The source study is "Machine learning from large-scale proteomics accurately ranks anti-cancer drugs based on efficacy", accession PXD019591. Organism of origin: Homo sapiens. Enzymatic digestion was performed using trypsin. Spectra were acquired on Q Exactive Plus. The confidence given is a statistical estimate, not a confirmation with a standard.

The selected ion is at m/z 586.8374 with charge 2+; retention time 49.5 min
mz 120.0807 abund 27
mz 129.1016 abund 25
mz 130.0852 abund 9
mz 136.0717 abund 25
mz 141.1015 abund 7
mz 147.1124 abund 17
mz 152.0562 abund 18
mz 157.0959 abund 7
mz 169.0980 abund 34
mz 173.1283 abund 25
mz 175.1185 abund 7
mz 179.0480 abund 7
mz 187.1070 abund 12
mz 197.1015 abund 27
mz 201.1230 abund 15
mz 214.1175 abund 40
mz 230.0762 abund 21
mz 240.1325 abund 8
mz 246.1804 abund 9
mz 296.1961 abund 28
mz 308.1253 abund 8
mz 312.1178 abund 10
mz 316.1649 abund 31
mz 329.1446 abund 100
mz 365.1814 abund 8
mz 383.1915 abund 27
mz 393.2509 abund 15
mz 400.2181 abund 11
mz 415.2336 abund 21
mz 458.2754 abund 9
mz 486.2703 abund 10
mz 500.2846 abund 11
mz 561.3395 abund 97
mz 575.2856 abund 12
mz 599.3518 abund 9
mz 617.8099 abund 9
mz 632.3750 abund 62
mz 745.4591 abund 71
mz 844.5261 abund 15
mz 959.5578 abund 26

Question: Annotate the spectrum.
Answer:
  147.11 y1 +K
  246.18 y2 +V
  393.25 y3 +F
  561.34 y5 +PA
  632.38 y6 +A
  745.46 y7 +I
  844.53 y8 +V
  959.56 y9 +D
  214.12 b2 +VN
  329.14 b3 +D
  129.10 y1-H2O
  130.09 y1-NH3
  312.12 b3-NH3
  141.10 int AP-CO
  169.10 int AP
  230.08 int ND
  240.13 int APA
  316.16 int PAF
  415.23 int PAFV
  120.08 imm. F

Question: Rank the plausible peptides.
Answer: VNDVIAPAFVK
Estimated probability: 0.99

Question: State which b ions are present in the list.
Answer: b2 and b3.

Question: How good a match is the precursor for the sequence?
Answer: We calculate m/z 586.8373, so the error is +0.1 ppm.

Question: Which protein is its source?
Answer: Enolase 1 (ENO1, P00924, Saccharomyces cerevisiae), residues 69 to 79.